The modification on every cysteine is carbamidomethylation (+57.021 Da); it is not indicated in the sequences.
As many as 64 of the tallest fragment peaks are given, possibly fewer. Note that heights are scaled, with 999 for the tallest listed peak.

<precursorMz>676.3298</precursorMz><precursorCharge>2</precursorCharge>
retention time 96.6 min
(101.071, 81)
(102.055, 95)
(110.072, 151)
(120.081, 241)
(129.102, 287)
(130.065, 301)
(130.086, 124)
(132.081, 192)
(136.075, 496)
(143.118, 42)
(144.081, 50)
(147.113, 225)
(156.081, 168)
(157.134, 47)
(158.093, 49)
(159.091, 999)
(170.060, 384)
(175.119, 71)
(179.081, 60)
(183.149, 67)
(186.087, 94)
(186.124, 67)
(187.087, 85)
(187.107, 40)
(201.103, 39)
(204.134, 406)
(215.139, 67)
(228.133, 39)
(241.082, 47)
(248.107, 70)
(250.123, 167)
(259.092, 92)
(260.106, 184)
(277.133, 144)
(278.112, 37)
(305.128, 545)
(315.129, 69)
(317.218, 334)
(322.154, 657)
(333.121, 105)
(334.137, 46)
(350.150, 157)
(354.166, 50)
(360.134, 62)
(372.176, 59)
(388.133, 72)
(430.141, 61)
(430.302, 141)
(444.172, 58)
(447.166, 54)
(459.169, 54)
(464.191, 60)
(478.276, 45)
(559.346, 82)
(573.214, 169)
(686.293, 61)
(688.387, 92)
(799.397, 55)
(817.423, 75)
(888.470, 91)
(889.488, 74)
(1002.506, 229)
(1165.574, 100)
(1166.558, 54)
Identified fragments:
| m/z | ion |
|---|---|
| 102.055 | immonium E |
| 129.102 | y1-H2O |
| 130.086 | y1-NH3 |
| 136.075 | immonium Y |
| 147.113 | y1 |
| 158.093 | int(NA-CO) |
| 159.091 | immonium W |
| 186.087 | int(NA) |
| 186.124 | y2-H2O |
| 187.107 | y2-NH3 |
| 204.134 | y2 |
| 241.082 | int(EE-H2O) |
| 259.092 | int(EE) |
| 278.112 | int(YN) |
| 315.129 | int(NAE) |
| 317.218 | y3 |
| 322.154 | a2 |
| 350.150 | b2 |
| 354.166 | int(EEI-H2O) |
| 372.176 | int(EEI) |
| 388.133 | int(EEE) |
| 430.302 | y4 |
| 444.172 | int(NAEE) |
| 447.166 | b3-NH3 |
| 459.169 | int(AEEE) |
| 464.191 | b3 |
| 559.346 | y5 |
| 688.387 | y6 |
| 817.423 | y7 |
| 888.470 | y8 |
| 1002.506 | y9 |
| 1165.574 | y10 |
Putative peptide: WYNAEEEILGK
Match probability: 0.99
Calculated mass: 1350.6456 Da
Share of listed intensity explained: 58%
Backbone bonds with an ion: 10 of 10
Residues whose order the peaks leave open: none

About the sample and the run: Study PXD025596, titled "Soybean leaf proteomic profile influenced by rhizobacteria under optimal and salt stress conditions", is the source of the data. Sample species: Glycine max. Recorded for this sample: material: leaf; setting: growth chamber, vermiculite; time: 28 days after planting. Protease: trypsin. Data were collected on Q Exactive HF.